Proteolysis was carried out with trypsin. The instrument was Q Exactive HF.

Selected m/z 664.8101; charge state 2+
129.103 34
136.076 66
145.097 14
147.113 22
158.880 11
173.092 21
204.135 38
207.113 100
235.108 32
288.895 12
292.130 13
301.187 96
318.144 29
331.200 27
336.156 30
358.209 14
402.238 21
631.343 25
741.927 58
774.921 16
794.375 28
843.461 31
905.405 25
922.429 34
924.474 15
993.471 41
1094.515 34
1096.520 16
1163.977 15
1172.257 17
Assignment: AYTAQM[+31.9898]TQTPGK, very likely, 90%
Matched intensity: 74%
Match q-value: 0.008
Neutral mass: 1327.606 Da
What each peak is:
  207.113 a2
  301.187 y3
  136.076 immonium Y
  993.471 y9
  204.135 y2
  922.429 y8
  129.103 y1-H2O
  1094.515 y10
  235.108 b2
  336.156 b3
  318.144 b3-H2O
  794.375 y7
  631.343 y6
  905.405 y8-NH3
  147.113 y1
  173.092 TA internal
  402.238 y4
  145.097 TA-CO internal